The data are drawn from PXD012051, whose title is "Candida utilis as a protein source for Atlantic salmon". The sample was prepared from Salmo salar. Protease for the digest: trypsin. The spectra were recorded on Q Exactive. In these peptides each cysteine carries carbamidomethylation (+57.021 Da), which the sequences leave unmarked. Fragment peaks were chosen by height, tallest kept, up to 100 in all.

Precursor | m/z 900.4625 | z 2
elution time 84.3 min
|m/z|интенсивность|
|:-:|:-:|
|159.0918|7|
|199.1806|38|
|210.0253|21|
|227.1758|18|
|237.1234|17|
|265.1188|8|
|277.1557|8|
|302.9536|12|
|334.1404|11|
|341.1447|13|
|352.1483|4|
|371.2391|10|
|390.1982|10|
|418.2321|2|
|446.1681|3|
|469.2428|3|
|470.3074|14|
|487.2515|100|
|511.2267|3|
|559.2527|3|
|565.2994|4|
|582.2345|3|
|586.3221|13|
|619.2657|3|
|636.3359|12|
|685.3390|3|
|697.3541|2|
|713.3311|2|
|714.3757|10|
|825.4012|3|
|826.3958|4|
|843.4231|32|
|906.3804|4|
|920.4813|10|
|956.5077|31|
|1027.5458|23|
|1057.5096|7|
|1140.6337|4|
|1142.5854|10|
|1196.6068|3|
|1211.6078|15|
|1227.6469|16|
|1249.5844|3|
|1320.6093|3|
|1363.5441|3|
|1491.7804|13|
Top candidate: LLESNTWIEQVPNEK
ID confidence: 0.99
Other contenders: none
Modifications: none | Calculated mass: 1798.9101 Da | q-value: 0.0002 | Measured neutral mass: 1798.910 Da | Termini: one end was not made by the enzyme | Residues whose order the peaks leave open: E3-T6, N13-K15
Peak assignments:
  390.1982 y3
  487.2515 y4
  586.3221 y5
  714.3757 y6
  843.4231 y7
  956.5077 y8
  1142.5854 y9
  227.1758 b2
  469.2428 y4-H2O
  697.3541 y6-NH3
  1196.6068 b10-H2O
  199.1806 a2
  341.1447 PNE internal
  159.0918 immonium W